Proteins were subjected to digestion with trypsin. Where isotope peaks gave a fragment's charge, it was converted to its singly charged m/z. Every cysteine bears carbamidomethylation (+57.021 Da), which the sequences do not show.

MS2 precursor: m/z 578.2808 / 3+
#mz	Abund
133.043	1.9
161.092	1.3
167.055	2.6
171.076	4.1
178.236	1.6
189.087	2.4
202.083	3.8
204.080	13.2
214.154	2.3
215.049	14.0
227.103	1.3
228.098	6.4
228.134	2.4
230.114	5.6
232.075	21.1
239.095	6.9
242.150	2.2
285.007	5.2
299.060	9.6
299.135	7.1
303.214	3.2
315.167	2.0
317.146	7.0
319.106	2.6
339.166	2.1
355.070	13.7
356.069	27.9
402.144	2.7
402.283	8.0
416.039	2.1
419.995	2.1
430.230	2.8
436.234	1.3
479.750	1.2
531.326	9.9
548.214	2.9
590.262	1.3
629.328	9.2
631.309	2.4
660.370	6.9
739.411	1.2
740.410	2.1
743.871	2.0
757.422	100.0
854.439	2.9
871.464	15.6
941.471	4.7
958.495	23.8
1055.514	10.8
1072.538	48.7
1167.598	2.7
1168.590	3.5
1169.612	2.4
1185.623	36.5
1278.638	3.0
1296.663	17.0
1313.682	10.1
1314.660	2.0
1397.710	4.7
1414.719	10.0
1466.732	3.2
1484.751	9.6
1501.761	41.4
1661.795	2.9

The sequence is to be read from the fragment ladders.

A precursor at m/z 578.2808 with charge 3+ means a neutral mass of 1731.821 Da.

With water plus a proton (19.018) as the starting point, the y ladder from the C-terminus reads:
y2 303.214: +284.196 = a gap that fits K + R (order open)
y3 402.283: +99.069 = V
y4 531.326: +129.043 = E
y5 660.370: +129.044 = E
y6 757.422: +97.052 = P
y7 871.464: +114.042 = N
y8 958.495: +87.031 = S
y9 1072.538: +114.043 = N
y10 1185.623: +113.085 = L/I
y11 1313.682: +128.059 = Q
y12 1414.719: +101.037 = T
y13 1501.761: +87.042 = S
y14 1661.795: +160.034 = C(+57.02)
Beyond the last y ion, up to the whole peptide (MH+): 71.03 = A

b series | from N-terminus | start H+ (1.007):
b2 232.075: +231.068 = a gap that fits A + C(+57.02) (order open)
b3 319.106: +87.031 = S
b5 548.214: +229.108 = a gap that fits Q + T (order open)

The steps fix ACSTQLNSNPEEV[284.196], where a mass stands for residues that they leave open. I and L are not distinguished.

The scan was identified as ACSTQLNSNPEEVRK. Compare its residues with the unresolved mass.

The gap of 284.196 is RK, calculated 284.196.
Peptide mass: 1731.821 Da (calculated).

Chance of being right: 99%
Fragment ions:
| m/z | ion |
|---|---|
| 133.043 | immonium C(cam) |
| 161.092 | int ST-CO |
| 171.076 | int ST-H2O |
| 189.087 | int ST |
| 202.083 | int NS |
| 204.080 | a2 |
| 214.154 | int QL-CO |
| 227.103 | int PE |
| 228.134 | int LN |
| 230.114 | int TQ |
| 232.075 | b2 |
| 242.150 | int QL |
| 299.135 | int SNP |
| 303.214 | y2 |
| 315.167 | int LNS |
| 317.146 | int STQ |
| 319.106 | b3 |
| 402.144 | b4-H2O |
| 402.283 | y3 |
| 430.230 | int STQL |
| 436.234 | y7++ |
| 479.750 | y8++ |
| 531.326 | y4 |
| 548.214 | b5 |
| 660.370 | y5 |
| 739.411 | y6-H2O |
| 757.422 | y6 |
| 854.439 | y7-NH3 |
| 871.464 | y7 |
| 941.471 | y8-NH3 |
| 958.495 | y8 |
| 1055.514 | y9-NH3 |
| 1072.538 | y9 |
| 1168.590 | y10-NH3 |
| 1185.623 | y10 |
| 1296.663 | y11-NH3 |
| 1313.682 | y11 |
| 1397.710 | y12-NH3 |
| 1414.719 | y12 |
| 1501.761 | y13 |
| 1661.795 | y14 |